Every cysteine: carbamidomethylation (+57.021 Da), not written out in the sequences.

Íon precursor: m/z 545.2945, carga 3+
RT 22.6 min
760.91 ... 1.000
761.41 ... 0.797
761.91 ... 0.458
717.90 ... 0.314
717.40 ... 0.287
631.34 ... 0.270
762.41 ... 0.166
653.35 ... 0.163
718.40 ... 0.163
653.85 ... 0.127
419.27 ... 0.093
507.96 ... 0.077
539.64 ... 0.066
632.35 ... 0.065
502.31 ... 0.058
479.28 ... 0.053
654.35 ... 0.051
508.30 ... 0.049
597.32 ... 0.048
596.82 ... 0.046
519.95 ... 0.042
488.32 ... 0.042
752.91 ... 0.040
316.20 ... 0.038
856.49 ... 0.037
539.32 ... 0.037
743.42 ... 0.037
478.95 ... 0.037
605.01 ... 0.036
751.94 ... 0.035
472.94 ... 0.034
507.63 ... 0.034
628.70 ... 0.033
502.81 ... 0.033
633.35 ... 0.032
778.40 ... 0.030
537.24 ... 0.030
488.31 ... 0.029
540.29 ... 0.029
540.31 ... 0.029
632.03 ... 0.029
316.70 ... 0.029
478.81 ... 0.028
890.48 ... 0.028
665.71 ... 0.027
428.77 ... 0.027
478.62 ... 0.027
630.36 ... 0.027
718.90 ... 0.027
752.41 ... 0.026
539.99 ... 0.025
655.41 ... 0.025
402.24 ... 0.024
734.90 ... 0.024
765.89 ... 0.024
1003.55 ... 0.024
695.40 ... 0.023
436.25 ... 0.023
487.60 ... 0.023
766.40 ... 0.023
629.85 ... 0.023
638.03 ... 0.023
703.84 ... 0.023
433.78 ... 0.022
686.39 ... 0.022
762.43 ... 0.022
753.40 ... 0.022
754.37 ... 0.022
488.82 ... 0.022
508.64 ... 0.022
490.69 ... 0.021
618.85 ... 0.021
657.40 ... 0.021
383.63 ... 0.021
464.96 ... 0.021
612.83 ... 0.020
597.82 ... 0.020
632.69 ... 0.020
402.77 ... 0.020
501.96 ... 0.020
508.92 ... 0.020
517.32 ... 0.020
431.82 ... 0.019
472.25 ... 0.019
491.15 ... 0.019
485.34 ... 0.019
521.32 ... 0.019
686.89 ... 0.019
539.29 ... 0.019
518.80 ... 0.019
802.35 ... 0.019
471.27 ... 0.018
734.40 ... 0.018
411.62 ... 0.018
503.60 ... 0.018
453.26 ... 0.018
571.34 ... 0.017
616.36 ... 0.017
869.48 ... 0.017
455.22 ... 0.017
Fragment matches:
m/z 419.27: y3
m/z 631.34: y5
m/z 778.40: y6
m/z 653.35: y10++
m/z 717.40: y11++
m/z 760.91: y12++
m/z 856.49: b7
m/z 1003.55: b8
Matches:
1. ISKIREEFPDRIM (very strong, 99%)
PTMs: none | Theoretical neutral mass: 1632.8658 Da | Precursor mass error: -2.5 ppm | Intensity explained: 30% | Bonds covered: 6 of 12 | Residues whose order the peaks leave open: I4-E7, P9-D10, R11-M13

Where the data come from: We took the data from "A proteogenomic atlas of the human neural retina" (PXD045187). The origin of the sample is Homo sapiens. Retina homogenised, reduced/alkylated, in-solution digestion with trypsin, chymotrypsin or LysC+AspN; Evosep One C18 (30 samples/day), timsTOF Pro 2, positive mode dda-PASEF. Experimental condition: material: neural retina; clinical group: healthy (no visual impairment). The protease here was chymotrypsin. Note that the instrument was timsTOF Pro 2. Low-resolution MS/MS; allow 0.5 m/z on fragment masses.